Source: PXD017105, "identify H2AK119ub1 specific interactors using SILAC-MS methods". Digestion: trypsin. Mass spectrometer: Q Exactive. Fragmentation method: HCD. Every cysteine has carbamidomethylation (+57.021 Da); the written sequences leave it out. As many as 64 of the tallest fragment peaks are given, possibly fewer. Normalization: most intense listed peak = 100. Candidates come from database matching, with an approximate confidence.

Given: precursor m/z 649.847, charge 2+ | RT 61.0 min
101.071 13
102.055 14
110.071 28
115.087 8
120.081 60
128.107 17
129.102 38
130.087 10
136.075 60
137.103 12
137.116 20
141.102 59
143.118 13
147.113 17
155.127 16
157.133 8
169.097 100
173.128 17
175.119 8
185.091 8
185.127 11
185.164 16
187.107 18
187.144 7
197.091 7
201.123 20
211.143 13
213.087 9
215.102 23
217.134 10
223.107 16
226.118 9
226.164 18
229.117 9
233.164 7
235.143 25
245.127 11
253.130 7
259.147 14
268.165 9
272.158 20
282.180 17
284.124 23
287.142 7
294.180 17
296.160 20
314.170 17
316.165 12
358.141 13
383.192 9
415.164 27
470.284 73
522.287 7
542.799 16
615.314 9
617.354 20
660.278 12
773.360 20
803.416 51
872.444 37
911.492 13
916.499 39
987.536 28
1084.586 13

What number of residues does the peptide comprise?
It contains 12 residues.

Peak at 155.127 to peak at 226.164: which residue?
The gap amounts to 71.037; the matching residue is alanine (A) at residue mass 71.037.

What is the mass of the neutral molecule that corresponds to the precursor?
Using (m/z − 1.00728) × 2, the mass is 1297.679 Da.

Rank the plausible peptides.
{"VDPALGEFPFAK[Label:13C(6)15N(2)]": "confident"}

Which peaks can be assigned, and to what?
102.055: immonium E, 120.081: immonium F, 137.116: y1-H2O, 155.127: y1, 187.107: a2, 197.091: b2-H2O, 215.102: b2, 226.164: y2, 282.180: int(PAL), 284.124: int(DPA), 316.165: int(PFA), 383.192: b4, 470.284: y4, 542.799: y10^2, 615.314: int(PALGEF), 617.354: y5, 803.416: y7, 916.499: y8, 987.536: y9, 1084.586: y10

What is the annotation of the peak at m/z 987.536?
Ion y9 is the peak at m/z 987.536: the last 9 residues (ALGEFPFAK), charge 1+.

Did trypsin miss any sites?
No, none.

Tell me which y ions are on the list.
y1, y2, y4, y5, y7, y8, y9 and y10.